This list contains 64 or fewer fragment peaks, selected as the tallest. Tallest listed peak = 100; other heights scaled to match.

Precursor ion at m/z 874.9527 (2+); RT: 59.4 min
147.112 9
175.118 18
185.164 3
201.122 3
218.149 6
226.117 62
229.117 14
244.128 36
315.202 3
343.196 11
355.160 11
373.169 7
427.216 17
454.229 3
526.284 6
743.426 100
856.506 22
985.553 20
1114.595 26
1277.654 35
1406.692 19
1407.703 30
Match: GSVVEYEEIPSELVAK [0.99]
Chemical formula: C78H125N17O28
Monoisotopic mass: 1747.8880 Da
Precursor error: +1.6 ppm
Share of listed intensity explained: 92%
Bond coverage: 9 of 15
Neutral mass: 1747.891 Da
Residues the ladder does not order: G1-V3, P10-V14
Matched peaks: 147.112 y1; 201.122 y2-17; 218.149 y2; 226.117 b3-18; 229.117 int VE; 244.128 b3; 315.202 a4; 343.196 b4; 427.216 int EIPS; 454.229 b5-18; 526.284 int PSELV; 743.426 y7; 856.506 y8; 985.553 y9; 1114.595 y10; 1277.654 y11; 1406.692 y12; 1407.703 y12 iso1

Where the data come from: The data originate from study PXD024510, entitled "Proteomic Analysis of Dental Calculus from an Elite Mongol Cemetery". Recorded for this sample: organism: Homo sapiens; material: dental calculus (archaeological); extract: SP3 protein extraction, trypsin digest. Enzymatic digestion was performed using trypsin. Spectra were acquired on Q Exactive.